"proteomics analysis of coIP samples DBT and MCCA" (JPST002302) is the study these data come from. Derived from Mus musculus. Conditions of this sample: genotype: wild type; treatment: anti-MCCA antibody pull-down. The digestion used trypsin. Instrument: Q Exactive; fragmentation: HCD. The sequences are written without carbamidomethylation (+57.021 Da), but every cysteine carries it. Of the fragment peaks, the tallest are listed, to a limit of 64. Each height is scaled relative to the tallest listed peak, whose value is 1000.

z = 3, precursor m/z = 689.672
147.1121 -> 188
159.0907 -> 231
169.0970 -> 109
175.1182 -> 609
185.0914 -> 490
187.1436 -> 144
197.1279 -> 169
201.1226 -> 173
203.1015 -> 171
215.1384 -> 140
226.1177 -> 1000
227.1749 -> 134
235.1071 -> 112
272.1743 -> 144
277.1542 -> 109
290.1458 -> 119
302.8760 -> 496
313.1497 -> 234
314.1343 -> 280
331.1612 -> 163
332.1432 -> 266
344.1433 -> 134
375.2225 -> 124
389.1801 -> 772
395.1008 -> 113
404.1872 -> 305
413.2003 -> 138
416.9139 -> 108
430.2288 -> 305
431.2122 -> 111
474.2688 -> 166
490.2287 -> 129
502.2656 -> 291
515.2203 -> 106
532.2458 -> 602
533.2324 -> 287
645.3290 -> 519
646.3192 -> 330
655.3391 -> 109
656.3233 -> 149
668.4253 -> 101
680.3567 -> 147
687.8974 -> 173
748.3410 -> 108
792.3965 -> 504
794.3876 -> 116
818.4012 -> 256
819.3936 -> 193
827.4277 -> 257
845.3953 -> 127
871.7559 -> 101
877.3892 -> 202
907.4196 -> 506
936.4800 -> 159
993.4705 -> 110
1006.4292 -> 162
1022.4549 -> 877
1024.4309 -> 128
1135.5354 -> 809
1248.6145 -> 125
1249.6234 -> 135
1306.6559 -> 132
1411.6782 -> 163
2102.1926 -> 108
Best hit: TTQVPQYILDDFIQNDR picked at isotope +1
P(correct): 30%
Other candidates: TTQVPQ(+0.98)YILDDFIQNDR, 30%; TTQ(+0.98)VPQYILDDFIQNDR, 25%
Protein match: ATP-dependent RNA helicase A (Dhx9, O70133); Precursor neutral mass: 2065.994 Da (M+1 peak)
Marked peaks for the first candidate: {"175.12": "y1", "185.09": "b2-H2O", "197.13": "VP internal", "203.10": "b2", "226.12": "PQ internal", "227.17": "IL internal", "277.15": "YI internal", "290.15": "y2", "313.15": "b3-H2O", "314.13": "b3-NH3", "331.16": "b3", "344.14": "LDD internal", "389.18": "PQY internal", "404.19": "y3", "413.20": "b4-NH3", "430.23": "b4", "502.27": "PQYI internal", "515.22": "y4-NH3", "532.25": "y4", "645.33": "y5", "655.34": "b6", "792.40": "y6", "818.40": "b7", "907.42": "y7", "1022.45": "y8", "1135.54": "y9", "1248.61": "y10", "1249.62": "y10 iso1", "1411.68": "y11"}